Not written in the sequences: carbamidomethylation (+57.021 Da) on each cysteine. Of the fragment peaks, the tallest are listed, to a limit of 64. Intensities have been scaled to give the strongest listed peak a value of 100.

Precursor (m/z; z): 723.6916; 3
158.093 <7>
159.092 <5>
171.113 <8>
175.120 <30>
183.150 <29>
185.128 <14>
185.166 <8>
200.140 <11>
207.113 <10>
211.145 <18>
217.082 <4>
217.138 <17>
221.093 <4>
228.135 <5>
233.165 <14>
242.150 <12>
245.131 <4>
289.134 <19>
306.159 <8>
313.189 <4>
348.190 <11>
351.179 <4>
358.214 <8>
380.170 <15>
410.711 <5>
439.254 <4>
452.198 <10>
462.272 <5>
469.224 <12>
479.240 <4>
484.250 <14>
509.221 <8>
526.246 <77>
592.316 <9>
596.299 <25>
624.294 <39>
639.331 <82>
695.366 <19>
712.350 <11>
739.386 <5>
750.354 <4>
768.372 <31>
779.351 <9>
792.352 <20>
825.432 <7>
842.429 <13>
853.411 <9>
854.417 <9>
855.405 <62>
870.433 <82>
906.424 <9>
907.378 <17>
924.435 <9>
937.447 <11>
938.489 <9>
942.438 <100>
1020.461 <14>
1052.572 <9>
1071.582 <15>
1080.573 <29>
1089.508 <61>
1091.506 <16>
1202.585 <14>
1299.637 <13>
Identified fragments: 175.12: y(1) +R, 306.16: y(2) +M, 469.22: y(3) +Y, 526.25: y(4) +G, 639.33: y(5) +L, 768.37: y(6) +E, 855.41: y(7) +S, 942.44: y(8) +S, 1089.51: y(9) +F, 1202.59: y(10) +L, 1299.64: y(11) +P, 245.13: b(2) +ML, 624.29: b(5) +QNH, 870.43: b(7) +VF, 484.25: b(8)++ +P, 1080.57: b(9) +L, 158.09: y(1)-NH3, 289.13: y(2)-NH3, 452.20: y(3)-NH3, 509.22: y(4)-NH3, 924.44: y(8)-H2O, 853.41: b(7)-NH3, 217.14: a(2), 596.30: a(5), 1052.57: a(9), 171.11: int(LG), 183.15: int(PL-CO), 211.15: int(PL), 217.08: int(SE), 221.09: int(GY), 242.15: int(LQ), 351.18: int(NHV), 358.21: int(FPL), 380.17: int(QNH), 479.24: int(QNHV), 854.42: b(7)-NH3 isotope
Likeliest peptide: MLQNHVFPLFSSELGYMR (confidence 99%)
PTMs: none | Chemical formula: C99H149N25O26S2 | Calculated monoisotopic mass: 2168.0547 Da | Mass error: -0.8 ppm | Protein: Importin-7 (IPO7, O95373) | Residues: 456-473 | Observed mass: 2168.053 Da

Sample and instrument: Species sampled: Homo sapiens. Sample details: material: cultured colon cancer cells; method: Q Exactive LC-MS/MS. Peptides were fragmented with HCD.